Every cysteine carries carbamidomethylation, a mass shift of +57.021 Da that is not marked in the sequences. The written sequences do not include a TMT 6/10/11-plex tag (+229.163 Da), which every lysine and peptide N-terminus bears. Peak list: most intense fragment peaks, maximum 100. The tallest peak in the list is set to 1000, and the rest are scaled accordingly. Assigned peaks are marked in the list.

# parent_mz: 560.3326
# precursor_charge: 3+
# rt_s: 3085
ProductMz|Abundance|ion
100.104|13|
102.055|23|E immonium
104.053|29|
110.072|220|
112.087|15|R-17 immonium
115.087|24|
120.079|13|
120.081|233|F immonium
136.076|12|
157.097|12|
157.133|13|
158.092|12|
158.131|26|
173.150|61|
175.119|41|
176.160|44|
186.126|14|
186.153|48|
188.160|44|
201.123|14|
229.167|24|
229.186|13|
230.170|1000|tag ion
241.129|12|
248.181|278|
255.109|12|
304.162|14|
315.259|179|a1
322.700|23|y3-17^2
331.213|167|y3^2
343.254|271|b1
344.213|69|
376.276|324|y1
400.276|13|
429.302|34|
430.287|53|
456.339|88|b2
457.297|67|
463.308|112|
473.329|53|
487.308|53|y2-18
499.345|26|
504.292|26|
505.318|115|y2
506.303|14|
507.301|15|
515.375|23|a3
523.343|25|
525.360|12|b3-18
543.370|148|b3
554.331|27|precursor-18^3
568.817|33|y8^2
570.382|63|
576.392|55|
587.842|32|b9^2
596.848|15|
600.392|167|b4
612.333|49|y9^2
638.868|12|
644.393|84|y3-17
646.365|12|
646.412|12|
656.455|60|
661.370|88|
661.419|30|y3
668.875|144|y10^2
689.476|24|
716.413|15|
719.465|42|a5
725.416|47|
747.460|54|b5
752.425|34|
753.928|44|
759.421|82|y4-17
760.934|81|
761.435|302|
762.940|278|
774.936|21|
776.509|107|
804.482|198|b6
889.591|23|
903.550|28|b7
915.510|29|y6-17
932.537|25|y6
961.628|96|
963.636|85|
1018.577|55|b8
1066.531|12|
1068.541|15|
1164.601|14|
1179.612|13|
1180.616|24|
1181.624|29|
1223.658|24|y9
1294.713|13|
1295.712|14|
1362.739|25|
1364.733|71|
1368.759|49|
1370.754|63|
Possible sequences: {"LLSGFGVDREK": 0.99}
Modifications: only the fixed ones | Calculated mass: 1677.9820 Da | Mass error: -3.6 ppm | Intensity explained: 53% | Cleavages seen: 10 of 10 | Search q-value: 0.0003 | Source protein: Tensin-1 (Tns1, E9Q0S6) | Neutral mass: 1677.976 Da

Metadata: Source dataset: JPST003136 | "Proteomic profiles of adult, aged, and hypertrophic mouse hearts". The sample was taken from Mus musculus. Sample conditions: strain: C57BL/6J; material: heart left ventricle. For digestion, trypsin was used. The instrument in this experiment was Q Exactive; ions were fragmented by HCD.